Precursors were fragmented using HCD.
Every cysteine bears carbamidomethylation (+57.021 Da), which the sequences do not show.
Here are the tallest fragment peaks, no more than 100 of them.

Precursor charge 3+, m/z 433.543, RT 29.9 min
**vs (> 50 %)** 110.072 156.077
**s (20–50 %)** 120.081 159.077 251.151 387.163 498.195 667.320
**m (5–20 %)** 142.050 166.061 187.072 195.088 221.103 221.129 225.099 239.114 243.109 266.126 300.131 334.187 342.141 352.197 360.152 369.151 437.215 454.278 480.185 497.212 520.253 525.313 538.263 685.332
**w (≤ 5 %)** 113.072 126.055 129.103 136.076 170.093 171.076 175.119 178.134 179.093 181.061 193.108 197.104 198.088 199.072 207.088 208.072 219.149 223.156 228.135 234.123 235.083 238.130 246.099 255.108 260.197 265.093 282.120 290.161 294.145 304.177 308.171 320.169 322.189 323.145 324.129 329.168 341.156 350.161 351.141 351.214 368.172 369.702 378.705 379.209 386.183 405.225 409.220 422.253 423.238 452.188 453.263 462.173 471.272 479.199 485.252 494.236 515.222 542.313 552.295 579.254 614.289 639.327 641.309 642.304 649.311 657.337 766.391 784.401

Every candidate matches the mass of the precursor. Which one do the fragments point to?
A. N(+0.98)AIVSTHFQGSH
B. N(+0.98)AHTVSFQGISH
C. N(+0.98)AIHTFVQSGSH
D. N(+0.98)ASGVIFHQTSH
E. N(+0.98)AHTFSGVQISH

Option C, N(+0.98)AIHTFVQSGSH. b and y ions matched to peaks: 4 for A, 4 for B, 11 for C, 3 for D and 4 for E.

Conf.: confident, 99%
Fragment annotation: 156.08 = y1 | 243.11 = y2 | 300.13 = y3 | 387.16 = y4 | 515.22 = y5 | 614.29 = y6 | 187.07 = b2 | 437.22 = b4 | 538.26 = b5 | 685.33 = b6 | 784.40 = b7 | 225.10 = y2-H2O | 282.12 = y3-H2O | 369.15 = y4-H2O | 497.21 = y5-H2O | 498.20 = y5-NH3 | 520.25 = b5-H2O | 667.32 = b6-H2O | 766.39 = b7-H2O | 159.08 = a2 | 409.22 = a4 | 657.34 = a6 | 221.10 = int. HT-H2O | 223.16 = int. IH-CO | 228.14 = int. VQ | 239.11 = int. HT | 251.15 = int. IH | 322.19 = int. AIH | 334.19 = int. IHT-H2O | 352.20 = int. IHT | 360.15 = int. QSGS | 368.17 = int. HTF-H2O | 386.18 = int. HTF | 423.24 = int. AIHT | 485.25 = int. HTFV | 110.07 = immonium H | 120.08 = immonium F